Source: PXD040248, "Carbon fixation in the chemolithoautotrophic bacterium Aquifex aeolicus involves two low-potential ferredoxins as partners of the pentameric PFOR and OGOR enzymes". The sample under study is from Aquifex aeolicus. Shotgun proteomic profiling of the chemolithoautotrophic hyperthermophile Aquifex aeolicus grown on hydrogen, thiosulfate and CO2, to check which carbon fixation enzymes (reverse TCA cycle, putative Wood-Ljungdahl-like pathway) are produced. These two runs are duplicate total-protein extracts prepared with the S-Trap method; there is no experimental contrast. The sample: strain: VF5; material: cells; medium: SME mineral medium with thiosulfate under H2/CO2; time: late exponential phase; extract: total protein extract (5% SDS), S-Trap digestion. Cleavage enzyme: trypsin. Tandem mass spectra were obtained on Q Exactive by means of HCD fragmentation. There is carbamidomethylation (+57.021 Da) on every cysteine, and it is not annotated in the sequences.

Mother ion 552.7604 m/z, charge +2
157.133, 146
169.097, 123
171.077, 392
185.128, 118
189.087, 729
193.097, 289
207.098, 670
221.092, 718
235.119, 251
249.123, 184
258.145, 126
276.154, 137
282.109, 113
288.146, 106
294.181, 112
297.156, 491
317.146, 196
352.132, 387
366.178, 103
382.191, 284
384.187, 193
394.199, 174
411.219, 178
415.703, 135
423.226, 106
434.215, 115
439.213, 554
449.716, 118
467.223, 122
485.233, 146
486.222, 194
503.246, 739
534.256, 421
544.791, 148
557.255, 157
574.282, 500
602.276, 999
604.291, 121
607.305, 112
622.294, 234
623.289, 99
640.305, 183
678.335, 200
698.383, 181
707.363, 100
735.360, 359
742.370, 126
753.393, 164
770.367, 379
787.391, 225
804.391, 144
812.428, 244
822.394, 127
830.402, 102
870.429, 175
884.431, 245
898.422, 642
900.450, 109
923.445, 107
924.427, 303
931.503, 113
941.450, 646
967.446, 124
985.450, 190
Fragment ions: [(207.098, "y2 +ST"), (503.246, "y5 +PAQ"), (640.305, "y6 +H"), (753.393, "y7 +I"), (884.431, "y8 +M"), (941.450, "y9 +G"), (221.092, "b2 +YG"), (352.132, "b3 +M"), (602.276, "b5 +IH"), (770.367, "b7 +PA"), (898.422, "b8 +Q"), (449.716, "b8^2"), (985.450, "b9 +S"), (189.087, "y2-18"), (317.146, "y3-18"), (485.233, "y5-18"), (486.222, "y5-17"), (622.294, "y6-18"), (923.445, "y9-18"), (924.427, "y9-17"), (967.446, "b9-18"), (193.097, "a2"), (574.282, "a5"), (742.370, "a7"), (870.429, "a8"), (169.097, "int PA"), (235.119, "int HP"), (297.156, "int PAQ"), (382.191, "int MIH"), (384.187, "int PAQS"), (434.215, "int HPAQ"), (439.213, "int GMIH")]
Leading candidate: YGMIHPAQST (firm)
Mass error: -0.7 ppm; Bonds covered: 8 of 9; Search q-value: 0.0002; From protein: Peroxiredoxin (aq_858, O67024); Protein's organism: Aquifex aeolicus; Cleavage: one end was not made by the enzyme; Residues the ladder does not order: P6-A7